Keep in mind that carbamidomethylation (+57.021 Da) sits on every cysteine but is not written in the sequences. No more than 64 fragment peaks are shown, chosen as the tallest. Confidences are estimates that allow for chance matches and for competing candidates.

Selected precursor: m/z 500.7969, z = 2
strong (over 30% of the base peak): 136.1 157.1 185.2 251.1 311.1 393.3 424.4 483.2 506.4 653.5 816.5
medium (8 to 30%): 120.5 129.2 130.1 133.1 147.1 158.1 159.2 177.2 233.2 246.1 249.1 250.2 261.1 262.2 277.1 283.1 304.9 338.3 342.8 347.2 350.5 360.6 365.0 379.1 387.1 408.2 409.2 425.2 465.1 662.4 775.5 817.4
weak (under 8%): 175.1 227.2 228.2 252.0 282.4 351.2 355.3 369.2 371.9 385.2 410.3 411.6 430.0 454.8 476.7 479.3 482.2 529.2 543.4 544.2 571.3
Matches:
  ALYFLFVK | 0.99
Modified residues: none
Elemental formula: C53H77N9O10
Monoisotopic mass: 999.5793 Da
Backbone bonds with an ion: 6 of 7
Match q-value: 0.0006
Neutral mass: 999.579 Da
Matched peaks: 147.1 -> y1, 246.1 -> y2, 393.3 -> y3, 506.4 -> y4, 653.5 -> y5, 816.5 -> y6, 185.2 -> b2, 129.2 -> y1-H2O, 157.1 -> a2, 136.1 -> imm(Y), 817.4 -> y6 iso1

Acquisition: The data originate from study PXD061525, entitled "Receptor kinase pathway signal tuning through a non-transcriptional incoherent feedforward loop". The origin of the sample is Arabidopsis thaliana. Sample details: treatment: mock; material: seedlings; time: 2 h treatment; extract: anti-GFP immunoprecipitate, MAKR5 gel band 60-100 kDa. Cleavage enzyme: trypsin. Instrument | Orbitrap Fusion. Fragment tolerance: 0.5 m/z.